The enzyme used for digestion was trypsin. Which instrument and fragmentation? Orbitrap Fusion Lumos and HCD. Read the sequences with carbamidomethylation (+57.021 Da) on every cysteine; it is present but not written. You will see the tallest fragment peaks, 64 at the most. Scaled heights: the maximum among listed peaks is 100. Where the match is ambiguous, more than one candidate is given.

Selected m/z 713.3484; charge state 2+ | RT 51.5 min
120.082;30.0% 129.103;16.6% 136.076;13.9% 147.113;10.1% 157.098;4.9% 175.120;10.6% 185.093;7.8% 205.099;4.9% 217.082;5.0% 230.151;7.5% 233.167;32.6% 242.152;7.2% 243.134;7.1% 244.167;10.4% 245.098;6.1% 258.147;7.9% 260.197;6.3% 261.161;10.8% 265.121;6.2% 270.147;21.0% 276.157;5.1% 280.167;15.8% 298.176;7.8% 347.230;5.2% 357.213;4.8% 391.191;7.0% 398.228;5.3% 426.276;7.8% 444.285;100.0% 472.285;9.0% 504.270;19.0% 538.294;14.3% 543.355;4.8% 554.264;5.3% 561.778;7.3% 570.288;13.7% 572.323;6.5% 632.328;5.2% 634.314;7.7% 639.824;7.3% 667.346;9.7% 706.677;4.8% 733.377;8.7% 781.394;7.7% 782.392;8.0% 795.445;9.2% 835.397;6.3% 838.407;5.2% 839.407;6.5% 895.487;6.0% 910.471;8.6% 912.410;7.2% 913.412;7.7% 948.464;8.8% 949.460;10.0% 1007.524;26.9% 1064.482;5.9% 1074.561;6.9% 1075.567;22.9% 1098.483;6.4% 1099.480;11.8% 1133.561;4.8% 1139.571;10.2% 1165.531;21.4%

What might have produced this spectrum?
FLTDTDTQLDEK (99%)

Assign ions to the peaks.
120.082	immonium F
129.103	y1-H2O
147.113	y1
233.167	a2
258.147	y2-H2O
261.161	b2
276.157	y2
504.270	y4
632.328	y5
733.377	y6
949.460	y8
1064.482	y9
1165.531	y10

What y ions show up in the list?
y1, y2, y4, y5, y6, y8, y9 and y10.

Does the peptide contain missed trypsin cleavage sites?
None were missed.

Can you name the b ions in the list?
b2.

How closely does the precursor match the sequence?
Since the calculated m/z is 713.3408, the error works out to +10.6 ppm.